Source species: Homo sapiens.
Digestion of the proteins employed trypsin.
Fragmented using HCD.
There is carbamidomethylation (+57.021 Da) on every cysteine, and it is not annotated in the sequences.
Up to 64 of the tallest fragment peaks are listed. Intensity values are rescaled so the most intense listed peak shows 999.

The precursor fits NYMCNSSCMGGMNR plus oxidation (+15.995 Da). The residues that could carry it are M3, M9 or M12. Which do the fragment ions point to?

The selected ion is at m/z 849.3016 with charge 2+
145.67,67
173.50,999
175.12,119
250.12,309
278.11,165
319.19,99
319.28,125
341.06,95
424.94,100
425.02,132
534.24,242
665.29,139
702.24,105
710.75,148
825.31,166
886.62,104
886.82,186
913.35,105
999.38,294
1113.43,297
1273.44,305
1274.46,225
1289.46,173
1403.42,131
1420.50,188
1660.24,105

The evidence from y(9) at 999.38, y(10) at 1113.43 and y(11) at 1273.44 fits M3 and not M9. Agreement with y(9) at 999.38, y(10) at 1113.43 and y(11) at 1273.44 is found for M3 but not for M12. With the modification at M3, the peptide reads NYM(ox)CNSSCMGGMNR.

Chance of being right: 99%
Annotated peaks:
* 175.12 = y(1)
* 250.12 = a(2)
* 278.11 = b(2)
* 534.24 = y(5)
* 665.29 = y(6)
* 702.24 = y(12)-NH3^2
* 710.75 = y(12)^2
* 825.31 = y(7)
* 999.38 = y(9)
* 1113.43 = y(10)
* 1273.44 = y(11)
* 1420.50 = y(12)